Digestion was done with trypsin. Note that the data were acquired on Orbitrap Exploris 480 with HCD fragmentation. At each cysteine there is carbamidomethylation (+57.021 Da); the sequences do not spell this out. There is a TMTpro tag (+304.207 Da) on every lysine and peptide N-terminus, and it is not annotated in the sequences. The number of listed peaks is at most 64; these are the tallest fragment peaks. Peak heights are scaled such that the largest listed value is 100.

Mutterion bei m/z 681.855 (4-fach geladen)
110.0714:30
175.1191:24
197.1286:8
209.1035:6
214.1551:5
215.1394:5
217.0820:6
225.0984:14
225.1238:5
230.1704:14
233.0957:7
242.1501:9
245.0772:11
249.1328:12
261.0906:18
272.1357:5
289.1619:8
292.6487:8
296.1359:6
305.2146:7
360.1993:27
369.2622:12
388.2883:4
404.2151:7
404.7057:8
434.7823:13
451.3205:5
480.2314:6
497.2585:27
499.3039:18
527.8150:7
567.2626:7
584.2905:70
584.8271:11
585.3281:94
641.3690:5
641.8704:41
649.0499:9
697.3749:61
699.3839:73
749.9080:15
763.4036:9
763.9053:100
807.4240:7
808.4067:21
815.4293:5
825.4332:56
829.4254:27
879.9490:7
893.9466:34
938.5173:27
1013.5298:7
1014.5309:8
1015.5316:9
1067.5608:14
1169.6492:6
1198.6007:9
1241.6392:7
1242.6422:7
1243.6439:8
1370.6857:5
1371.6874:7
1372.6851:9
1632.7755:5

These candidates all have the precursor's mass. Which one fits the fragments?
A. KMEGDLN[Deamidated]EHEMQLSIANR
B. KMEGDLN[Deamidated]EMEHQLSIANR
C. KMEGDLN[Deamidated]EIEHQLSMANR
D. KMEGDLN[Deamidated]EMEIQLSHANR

D, sequence KMEGDLN[Deamidated]EMEIQLSHANR. Count of matched b and y ions: 13 for A, 17 for B, 13 for C and 23 for D.

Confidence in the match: 99%
Matched peaks:
| m/z | ion |
|---|---|
| 175.1191 | y1 |
| 289.1619 | y2 |
| 360.1993 | y3 |
| 497.2585 | y4 |
| 249.1328 | y4++ |
| 584.2905 | y5 |
| 292.6487 | y5++ |
| 697.3749 | y6 |
| 825.4332 | y7 |
| 938.5173 | y8 |
| 1067.5608 | y9 |
| 1198.6007 | y10 |
| 369.2622 | b1++ |
| 434.7823 | b2++ |
| 499.3039 | b3++ |
| 527.8150 | b4++ |
| 1169.6492 | b5 |
| 585.3281 | b5++ |
| 641.8704 | b6++ |
| 699.3839 | b7++ |
| 763.9053 | b8++ |
| 829.4254 | b9++ |
| 893.9466 | b10++ |
| 272.1357 | y2-NH3 |
| 480.2314 | y4-NH3 |
| 567.2626 | y5-NH3 |
| 807.4240 | y7-H2O |
| 808.4067 | y7-NH3 |
| 404.2151 | y7-H2O++ |
| 404.7057 | y7-NH3++ |
| 209.1035 | internal HA |
| 214.1551 | internal IQ-CO |
| 217.0820 | internal N[Deamidated]E-CO |
| 225.0984 | internal SH |
| 233.0957 | internal ME-CO |
| 242.1501 | internal IQ |
| 245.0772 | internal N[Deamidated]E |
| 261.0906 | internal ME |
| 296.1359 | internal SHA |
| 110.0714 | imm(H) |
| 305.2146 | cleaved tag |